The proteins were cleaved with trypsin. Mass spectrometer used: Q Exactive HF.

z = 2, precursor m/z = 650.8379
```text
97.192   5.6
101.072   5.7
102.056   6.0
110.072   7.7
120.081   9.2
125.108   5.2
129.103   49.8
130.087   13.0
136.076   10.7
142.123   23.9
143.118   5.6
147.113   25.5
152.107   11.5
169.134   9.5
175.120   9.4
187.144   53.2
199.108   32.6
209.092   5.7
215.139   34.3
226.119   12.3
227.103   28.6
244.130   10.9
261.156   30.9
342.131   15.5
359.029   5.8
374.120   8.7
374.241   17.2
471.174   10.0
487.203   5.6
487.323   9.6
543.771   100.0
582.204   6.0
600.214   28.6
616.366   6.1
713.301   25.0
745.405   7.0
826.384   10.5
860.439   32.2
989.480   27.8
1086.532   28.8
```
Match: LTPEDEEILNK
Posterior probability: 99%
PTMs: none | Precursor mass error: +4.2 ppm | Matched intensity: 82% | Bond coverage: 9 of 10 | Stretches of unproven order: L1-T2
Assignments: 147.113 y1, 261.156 y2, 374.241 y3, 487.323 y4, 616.366 y5, 745.405 y6, 860.439 y7, 989.480 y8, 1086.532 y9, 543.771 y9²⁺, 215.139 b2, 129.103 y1-H2O, 130.087 y1-NH3, 244.130 y2-NH3, 187.144 a2, 199.108 TP internal, 209.092 PE-H2O internal, 227.103 PE internal, 342.131 PED internal, 374.120 EDE internal, 471.174 PEDE internal, 487.203 DEEI internal, 600.214 PEDEE internal, 713.301 PEDEEI internal, 102.056 E immonium